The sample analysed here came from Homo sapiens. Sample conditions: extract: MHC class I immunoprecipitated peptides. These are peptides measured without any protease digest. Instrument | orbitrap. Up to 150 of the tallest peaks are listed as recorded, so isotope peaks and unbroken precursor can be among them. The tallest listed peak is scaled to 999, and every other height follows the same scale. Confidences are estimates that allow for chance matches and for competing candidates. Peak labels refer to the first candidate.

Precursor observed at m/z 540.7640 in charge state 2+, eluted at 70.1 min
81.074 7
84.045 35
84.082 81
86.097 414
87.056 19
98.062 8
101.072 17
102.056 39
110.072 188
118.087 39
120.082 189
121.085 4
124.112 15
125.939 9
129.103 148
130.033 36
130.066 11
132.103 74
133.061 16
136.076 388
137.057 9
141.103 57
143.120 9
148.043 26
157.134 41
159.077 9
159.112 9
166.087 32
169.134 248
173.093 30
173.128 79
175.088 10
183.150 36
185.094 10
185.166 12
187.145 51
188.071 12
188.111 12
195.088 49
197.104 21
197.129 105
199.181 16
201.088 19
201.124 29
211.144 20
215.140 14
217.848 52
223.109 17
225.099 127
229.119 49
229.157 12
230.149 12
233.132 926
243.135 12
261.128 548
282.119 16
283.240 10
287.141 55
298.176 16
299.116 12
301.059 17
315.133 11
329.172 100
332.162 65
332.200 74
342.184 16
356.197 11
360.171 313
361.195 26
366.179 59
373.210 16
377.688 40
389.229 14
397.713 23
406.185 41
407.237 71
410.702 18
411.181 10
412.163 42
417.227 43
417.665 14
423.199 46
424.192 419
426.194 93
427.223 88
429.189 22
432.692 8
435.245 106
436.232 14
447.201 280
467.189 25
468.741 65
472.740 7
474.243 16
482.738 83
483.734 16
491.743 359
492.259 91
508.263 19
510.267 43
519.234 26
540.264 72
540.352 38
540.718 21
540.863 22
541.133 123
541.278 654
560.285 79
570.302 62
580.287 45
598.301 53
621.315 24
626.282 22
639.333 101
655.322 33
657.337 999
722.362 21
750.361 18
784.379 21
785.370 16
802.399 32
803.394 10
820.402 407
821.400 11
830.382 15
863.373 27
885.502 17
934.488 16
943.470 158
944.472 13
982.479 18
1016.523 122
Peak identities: y1 +F = 166.087, y2 +G = 223.109, y3 +H = 360.171, y4 +S = 447.201, y5 +L = 560.285, y6 +P = 657.337, y6++ = 329.172, y7 +Y = 820.402, y7++ = 410.702, b2 +M[+15.9949]L = 261.128, b3 +Y = 424.192, y4-H2O = 429.189, y6-H2O = 639.333, y7-H2O = 802.399, b2-CH4SO = 197.129, b3-H2O = 406.185, a2 = 233.132, int(LS-CO) = 173.128, int(PL-CO) = 183.150, int(HG) = 195.088, int(SH-CO) = 197.104, int(LS) = 201.124, int(PL) = 211.144, int(SH) = 225.099, int(SHG) = 282.119, int(PLS) = 298.176, int(PLSHG) = 492.259, imm(L/I) = 86.097, imm(H) = 110.072, imm(F) = 120.082, imm(Y) = 136.076, imm(F) isotope = 121.085, y7 isotope = 821.400
Candidates:
1. M[+15.9949]LYPLSHGF, probability 99%
Mods: oxidation on M1
Monoisotopic mass: 1079.5110 Da
Cleavages seen: 7 of 8
Measured neutral mass: 1079.513 Da
Order not shown by the fragments: M1-L2